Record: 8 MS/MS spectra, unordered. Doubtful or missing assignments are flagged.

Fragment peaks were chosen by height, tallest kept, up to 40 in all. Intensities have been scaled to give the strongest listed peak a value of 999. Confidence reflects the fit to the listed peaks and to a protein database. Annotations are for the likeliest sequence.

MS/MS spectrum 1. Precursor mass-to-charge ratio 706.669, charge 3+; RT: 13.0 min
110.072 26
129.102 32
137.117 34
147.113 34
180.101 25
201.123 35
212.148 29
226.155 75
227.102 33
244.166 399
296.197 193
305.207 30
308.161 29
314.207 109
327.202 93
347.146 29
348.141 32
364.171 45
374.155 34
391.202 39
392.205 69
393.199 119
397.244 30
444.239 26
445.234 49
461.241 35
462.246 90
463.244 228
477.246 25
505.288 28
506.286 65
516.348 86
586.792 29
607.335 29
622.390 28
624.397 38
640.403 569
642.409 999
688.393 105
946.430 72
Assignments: y2+ +GK(+8) at 212.15, y5+ +PAK(+8) at 516.35, y11++ at 586.79, b4+ at 477.25, b9+ at 946.43, y1-H2O+ at 137.12, imm H at 110.07
Proposed sequence: LPEHPEGGEPEDDEAPAK(+8)GK(+8) (60%)

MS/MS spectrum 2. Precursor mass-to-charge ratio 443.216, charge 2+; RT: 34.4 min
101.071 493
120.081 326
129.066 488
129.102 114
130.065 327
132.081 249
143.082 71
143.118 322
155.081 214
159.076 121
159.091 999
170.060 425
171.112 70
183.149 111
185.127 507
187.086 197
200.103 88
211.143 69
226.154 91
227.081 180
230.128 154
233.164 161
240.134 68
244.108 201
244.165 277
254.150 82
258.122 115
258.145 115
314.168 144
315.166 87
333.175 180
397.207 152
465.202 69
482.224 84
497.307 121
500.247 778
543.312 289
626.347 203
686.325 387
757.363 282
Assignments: y1+ +R(+10) at 185.13, y2+ +E at 314.17, y3+ +W at 500.25, y4+ +W at 686.33, y5+ +A at 757.36, b2+ +GA at 129.07, b3+ +A at 200.10, a2+ at 101.07, int AA at 143.08, int AW-CO at 230.13, int AW at 258.12, imm W at 159.09
Proposed sequence: GAAWWER(+10) (99%)
Modified residues: a heavy SILAC label on R7
Explained intensity: 48%
From protein: TATA box-binding protein-associated factor RNA polymerase I subunit C (TAF1C, Q15572)

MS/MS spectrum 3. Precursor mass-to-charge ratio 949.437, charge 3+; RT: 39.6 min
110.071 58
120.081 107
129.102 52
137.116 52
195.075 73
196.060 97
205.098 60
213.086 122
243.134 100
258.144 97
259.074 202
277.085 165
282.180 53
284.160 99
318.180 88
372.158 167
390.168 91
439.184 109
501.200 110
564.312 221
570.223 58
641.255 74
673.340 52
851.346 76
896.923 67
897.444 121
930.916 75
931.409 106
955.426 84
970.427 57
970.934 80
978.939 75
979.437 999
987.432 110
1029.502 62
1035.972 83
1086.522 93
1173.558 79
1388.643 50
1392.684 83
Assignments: y2+ +PR(+10) at 282.18, y5+ +PQG at 564.31, y10+ at 1029.50, y11+ +G at 1086.52, y12+ +S at 1173.56, y14+ +SQ at 1388.64, y18++ at 930.92, y19++ +P at 979.44, y20++ +L at 1035.97, b2+ +EM(ox) at 277.09, b3+ +L at 390.17, y19-H2O++ at 970.43, y19-NH3++ at 970.93, b2-CH4SO+ at 213.09, b2-H2O+ at 259.07, b3-H2O+ at 372.16, b4-H2O+ at 501.20, int LE at 243.13, int SAV at 258.14, int PPED at 439.18, int PPEDM at 570.22, imm H at 110.07
Proposed sequence: EM(ox)LESAVLPPEDMSQSGPSGSHPQGPR(+10) (90%)
Modified residues: oxidation on M2 and a heavy SILAC label on R27
Explained intensity: 68%
From protein: Ribosomal RNA processing protein 1 homolog B (RRP1B, Q14684)

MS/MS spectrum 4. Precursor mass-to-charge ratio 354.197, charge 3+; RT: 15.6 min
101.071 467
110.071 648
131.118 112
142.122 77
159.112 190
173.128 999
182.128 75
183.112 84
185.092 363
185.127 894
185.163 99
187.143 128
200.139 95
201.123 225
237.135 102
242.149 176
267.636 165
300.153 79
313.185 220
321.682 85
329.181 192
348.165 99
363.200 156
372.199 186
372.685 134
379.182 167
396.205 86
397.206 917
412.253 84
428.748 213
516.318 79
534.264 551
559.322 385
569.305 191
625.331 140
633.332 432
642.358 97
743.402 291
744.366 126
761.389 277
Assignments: y1+ +R(+10) at 185.13, y2+ +D at 300.15, y3+ +P at 397.21, y4+ +H at 534.26, y4++ at 267.64, y5+ +V at 633.33, y6+ +Q at 761.39, y6-NH3+ at 744.37, y6-NH3++ at 372.69, a2+ at 159.11, int SL-CO at 173.13, int SL-H2O at 183.11, int SL at 201.12, int VH at 237.14, int LQ at 242.15, int SLQ at 329.18, imm Q at 101.07, imm H at 110.07
Proposed sequence: VSLQVHPDR(+10) (99%)
Modified residues: a heavy SILAC label on R9
Explained intensity: 66%
From protein: DnaJ homolog subfamily C member 9 (DNAJC9, Q8WXX5)

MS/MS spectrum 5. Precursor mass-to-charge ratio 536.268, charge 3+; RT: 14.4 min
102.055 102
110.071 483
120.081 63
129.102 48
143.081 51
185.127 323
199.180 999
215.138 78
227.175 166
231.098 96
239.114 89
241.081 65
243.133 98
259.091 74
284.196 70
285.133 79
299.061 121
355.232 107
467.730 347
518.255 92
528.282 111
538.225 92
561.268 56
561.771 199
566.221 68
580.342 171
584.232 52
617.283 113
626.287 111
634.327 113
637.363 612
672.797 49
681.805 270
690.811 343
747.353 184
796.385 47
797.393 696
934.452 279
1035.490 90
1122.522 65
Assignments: y1+ +R(+10) at 185.13, y2+ +V at 284.20, y3+ +A at 355.23, y5+ +PQ at 580.34, y6+ +G at 637.36, y7+ +C(cam) at 797.39, y8+ +H at 934.45, y8++ at 467.73, y9+ +T at 1035.49, y9++ at 518.26, y10+ +S at 1122.52, y10++ at 561.77, y11++ +E at 626.29, y12++ +E at 690.81, y13++ +I at 747.35, b2+ +II at 227.18, y11-H2O++ at 617.28, y12-H2O++ at 681.81, a2+ at 199.18, int IE-CO at 215.14, int EE-CO at 231.10, int TH at 239.11, int EE-H2O at 241.08, int IE at 243.13, int EE at 259.09, imm E at 102.06, imm H at 110.07
Proposed sequence: IIEESTHC(cam)GPQAVR(+10) (99%)
Modified residues: carbamidomethylation on C8 and a heavy SILAC label on R14
Explained intensity: 87%
From protein: DNA-directed RNA polymerase I subunit RPA1 (POLR1A, O95602)

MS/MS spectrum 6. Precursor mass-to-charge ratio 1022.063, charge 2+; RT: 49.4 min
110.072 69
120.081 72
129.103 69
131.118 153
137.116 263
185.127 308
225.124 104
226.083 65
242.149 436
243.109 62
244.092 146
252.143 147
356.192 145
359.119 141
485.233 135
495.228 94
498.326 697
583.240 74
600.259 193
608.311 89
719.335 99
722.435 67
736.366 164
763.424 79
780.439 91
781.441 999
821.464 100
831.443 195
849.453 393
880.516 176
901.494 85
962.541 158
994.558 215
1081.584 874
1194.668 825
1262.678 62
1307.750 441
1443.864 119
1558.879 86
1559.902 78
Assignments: y1+ +R(+10) at 185.13, y4+ +SLI at 498.33, y7+ +PAD at 781.44, y8+ +V at 880.52, y9+ +N at 994.56, y10+ +S at 1081.58, y11+ +I at 1194.67, y12+ +I at 1307.75, y13+ +K(+8) at 1443.86, y13++ at 722.44, y14+ +D at 1558.88, y16++ +NE at 901.49, b2+ +LQ at 242.15, b3+ +N at 356.19, b4+ +E at 485.23, b5+ +D at 600.26, b6+ +K(+8) at 736.37, b7+ +I at 849.45, b8+ +I at 962.54, b11+ +SNV at 1262.68, y7-H2O+ at 763.42, b2-NH3+ at 225.12, b5-NH3+ at 583.24, b7-H2O+ at 831.44, a7+ at 821.46, int NE-H2O at 226.08, int QN at 243.11, int NE at 244.09, int DK(+8) at 252.14, int NED at 359.12, int NEDK(+8) at 495.23
Proposed sequence: LQNEDK(+8)IISNVPADSLIR(+10) (99%)
Modified residues: a heavy SILAC label on K6 and a heavy SILAC label on R18
Explained intensity: 89%
From protein: Tyrosine-protein kinase BAZ1B (BAZ1B, Q9UIG0)

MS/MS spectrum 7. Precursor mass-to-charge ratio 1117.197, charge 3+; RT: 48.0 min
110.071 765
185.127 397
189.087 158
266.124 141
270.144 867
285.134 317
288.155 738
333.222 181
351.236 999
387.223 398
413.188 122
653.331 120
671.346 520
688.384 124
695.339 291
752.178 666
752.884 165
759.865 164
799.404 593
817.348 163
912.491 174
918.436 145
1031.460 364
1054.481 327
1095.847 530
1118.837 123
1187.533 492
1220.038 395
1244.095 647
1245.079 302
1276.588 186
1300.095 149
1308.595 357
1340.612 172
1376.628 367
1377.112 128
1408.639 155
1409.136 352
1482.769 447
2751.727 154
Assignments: y1+ +R(+10) at 185.13, y2+ +R(+10) at 351.24, y12++ at 695.34, y13++ +E at 759.87, y25++ at 1408.64, b2+ +TS at 189.09, b3+ +V at 288.16, b4+ +V at 387.22, b6+ +FH at 671.35, b7+ +Q at 799.40, b8+ +L at 912.49, b3-H2O+ at 270.14, b6-H2O+ at 653.33, int HQ at 266.12, int FH at 285.13, imm H at 110.07, y25++ isotope at 1409.14
Proposed sequence: TSVVFHQLGTAM(ox)PMSVEEGPEC(cam)QGPVVDR(+10)R(+10) (50%); or TSVVFHQLGTAMPM(ox)SVEEGPEC(cam)QGPVVDR(+10)R(+10) (35%)
The peaks do not settle the modification site.
From protein: DNA-directed RNA polymerase I subunit RPA12 (POLR1H, Q9P1U0)

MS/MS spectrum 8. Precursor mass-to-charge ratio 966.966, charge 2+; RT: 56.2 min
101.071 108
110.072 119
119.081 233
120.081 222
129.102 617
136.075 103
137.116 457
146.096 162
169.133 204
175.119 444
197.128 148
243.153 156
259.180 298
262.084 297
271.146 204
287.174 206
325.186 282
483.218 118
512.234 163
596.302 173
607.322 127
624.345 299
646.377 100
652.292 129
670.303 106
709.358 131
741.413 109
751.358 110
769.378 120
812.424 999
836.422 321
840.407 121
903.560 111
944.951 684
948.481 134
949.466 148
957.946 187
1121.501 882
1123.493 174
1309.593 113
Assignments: -
Proposed sequence: unknown

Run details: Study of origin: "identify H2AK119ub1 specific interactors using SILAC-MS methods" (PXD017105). Sample source (organism): Homo sapiens. The sample: strain: HEK293T; material: nuclear extract pull-down; extract: mononucleosome pull-down, in-gel digest; bait: H2AK119ub1 mononucleosome and unmodified H2A mononucleosome mixed. The proteins were cleaved with trypsin. Acquisition: HCD on Q Exactive.